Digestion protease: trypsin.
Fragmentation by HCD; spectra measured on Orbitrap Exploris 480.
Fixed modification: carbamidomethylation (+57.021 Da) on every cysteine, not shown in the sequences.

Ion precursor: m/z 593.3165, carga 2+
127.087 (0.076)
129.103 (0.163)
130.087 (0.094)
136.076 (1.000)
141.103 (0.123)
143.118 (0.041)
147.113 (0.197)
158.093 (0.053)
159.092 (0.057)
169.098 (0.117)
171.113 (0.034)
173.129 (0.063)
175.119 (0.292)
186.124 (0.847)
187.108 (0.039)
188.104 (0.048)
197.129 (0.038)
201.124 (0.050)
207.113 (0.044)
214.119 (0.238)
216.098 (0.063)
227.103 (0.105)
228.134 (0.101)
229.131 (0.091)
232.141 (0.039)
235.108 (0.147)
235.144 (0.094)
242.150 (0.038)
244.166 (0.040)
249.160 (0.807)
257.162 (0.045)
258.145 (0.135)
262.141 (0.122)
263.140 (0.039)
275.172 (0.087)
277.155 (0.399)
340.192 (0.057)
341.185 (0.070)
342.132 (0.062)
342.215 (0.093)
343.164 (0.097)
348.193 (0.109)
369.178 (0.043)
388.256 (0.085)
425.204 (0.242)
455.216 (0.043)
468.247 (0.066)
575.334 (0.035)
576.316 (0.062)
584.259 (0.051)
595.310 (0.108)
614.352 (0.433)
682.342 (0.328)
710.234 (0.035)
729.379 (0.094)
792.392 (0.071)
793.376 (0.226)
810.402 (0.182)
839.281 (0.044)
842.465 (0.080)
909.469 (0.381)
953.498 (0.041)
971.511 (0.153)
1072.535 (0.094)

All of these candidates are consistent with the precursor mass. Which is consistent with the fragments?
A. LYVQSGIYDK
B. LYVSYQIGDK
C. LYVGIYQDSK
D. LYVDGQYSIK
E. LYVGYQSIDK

LYVQSGIYDK, labeled A.

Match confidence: high
Peak assignments:
147.113: y1
262.141: y2
425.204: y3
595.310: y5
682.342: y6
810.402: y7
909.469: y8
1072.535: y9
277.155: b2
129.103: y1-H2O
130.087: y1-NH3
792.392: y7-H2O
793.376: y7-NH3
249.160: a2
143.118: int GI-CO
171.113: int GI
188.104: int QS-CO
216.098: int QS
228.134: int VQ
235.144: int YV-CO
258.145: int SGI
263.140: int YV
136.076: Imm-Y